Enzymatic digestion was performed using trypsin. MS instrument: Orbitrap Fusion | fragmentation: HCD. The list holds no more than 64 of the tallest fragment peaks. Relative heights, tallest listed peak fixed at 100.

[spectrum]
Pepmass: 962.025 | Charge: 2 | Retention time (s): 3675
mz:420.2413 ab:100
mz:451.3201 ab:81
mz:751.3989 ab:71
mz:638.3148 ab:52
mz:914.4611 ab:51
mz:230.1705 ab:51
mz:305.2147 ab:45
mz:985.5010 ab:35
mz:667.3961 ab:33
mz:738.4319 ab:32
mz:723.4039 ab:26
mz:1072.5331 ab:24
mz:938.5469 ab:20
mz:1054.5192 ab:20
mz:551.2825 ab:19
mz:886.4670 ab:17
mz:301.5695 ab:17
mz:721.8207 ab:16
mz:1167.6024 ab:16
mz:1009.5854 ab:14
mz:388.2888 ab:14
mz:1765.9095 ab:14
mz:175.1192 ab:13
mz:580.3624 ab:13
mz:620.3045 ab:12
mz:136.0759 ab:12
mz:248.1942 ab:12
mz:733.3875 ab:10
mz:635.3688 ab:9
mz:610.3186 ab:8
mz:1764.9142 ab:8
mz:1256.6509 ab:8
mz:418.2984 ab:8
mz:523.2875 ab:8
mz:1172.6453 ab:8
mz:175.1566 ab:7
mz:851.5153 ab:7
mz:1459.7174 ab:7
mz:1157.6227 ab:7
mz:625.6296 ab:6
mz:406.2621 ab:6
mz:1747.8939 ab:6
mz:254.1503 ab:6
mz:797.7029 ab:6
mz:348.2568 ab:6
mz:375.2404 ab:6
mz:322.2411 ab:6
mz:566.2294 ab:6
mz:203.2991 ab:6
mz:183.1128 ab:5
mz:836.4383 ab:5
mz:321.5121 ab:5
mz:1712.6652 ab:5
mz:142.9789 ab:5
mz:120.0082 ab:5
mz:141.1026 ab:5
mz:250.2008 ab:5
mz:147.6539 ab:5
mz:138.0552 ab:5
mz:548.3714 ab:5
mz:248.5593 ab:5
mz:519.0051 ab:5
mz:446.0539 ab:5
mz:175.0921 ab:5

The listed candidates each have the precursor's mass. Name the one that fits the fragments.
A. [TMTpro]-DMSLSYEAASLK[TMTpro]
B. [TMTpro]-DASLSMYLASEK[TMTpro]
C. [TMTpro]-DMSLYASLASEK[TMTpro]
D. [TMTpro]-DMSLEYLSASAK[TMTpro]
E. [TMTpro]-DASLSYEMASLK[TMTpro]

Candidate C, [TMTpro]-DMSLYASLASEK[TMTpro].

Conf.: very high, 99%
Annotation: 420.24 b(1) | 451.32 y(1) | 751.40 b(4) | 638.31 b(3) | 914.46 b(5) | 305.21 intact tag | 985.50 b(6) | 667.40 y(3) | 738.43 y(4) | 723.40 a(4) | 1072.53 b(7) | 938.55 y(6) | 1054.52 b(7)-H2O | 551.28 b(2) | 886.47 a(5) | 1167.60 b(8)-H2O | 1009.59 y(7) | 580.36 y(2) | 620.30 b(3)-H2O | 136.08 immonium Y | 733.39 b(4)-H2O | 610.32 a(3) | 1256.65 b(9) | 523.29 a(2) | 1172.65 y(8) | 851.52 y(5)